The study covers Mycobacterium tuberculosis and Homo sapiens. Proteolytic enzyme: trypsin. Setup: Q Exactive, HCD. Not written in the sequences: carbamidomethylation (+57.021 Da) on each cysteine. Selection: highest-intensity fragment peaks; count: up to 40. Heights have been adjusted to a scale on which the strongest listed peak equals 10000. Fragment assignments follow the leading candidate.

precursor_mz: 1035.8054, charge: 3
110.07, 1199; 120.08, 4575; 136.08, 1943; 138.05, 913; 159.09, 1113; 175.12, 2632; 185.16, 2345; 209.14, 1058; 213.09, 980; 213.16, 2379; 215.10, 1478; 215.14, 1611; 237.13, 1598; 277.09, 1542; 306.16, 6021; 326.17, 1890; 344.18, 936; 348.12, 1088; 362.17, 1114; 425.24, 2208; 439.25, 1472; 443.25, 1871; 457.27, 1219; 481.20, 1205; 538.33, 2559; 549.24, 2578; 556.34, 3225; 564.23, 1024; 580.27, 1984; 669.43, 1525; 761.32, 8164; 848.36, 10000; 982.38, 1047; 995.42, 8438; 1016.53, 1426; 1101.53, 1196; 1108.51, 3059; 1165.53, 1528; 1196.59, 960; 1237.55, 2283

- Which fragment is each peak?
  848.36 y7
995.42 y8
761.32 y6
306.16 y2
120.08 imm. F
556.34 b5
1108.51 y9
175.12 y1
549.24 y4
538.33 b5-H2O
213.16 b2
185.16 a2
1237.55 y10
425.24 b4-H2O
136.08 imm. Y
326.17 internal-IET-H2O
443.25 b4
215.14 internal-TL
277.09 internal-M(+15.99)E
1016.53 b9
457.27 internal-IETL
348.12 internal-MDT
564.23 internal-PSSYE
213.09 internal-PD
344.18 internal-IET

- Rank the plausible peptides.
  VIETLLMDTPSSYEAAM(+15.99)ELFSPDQDMR [98%]

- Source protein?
  Uteroglobin (SCGB1A1, P11684, Homo sapiens), residues 30 to 56.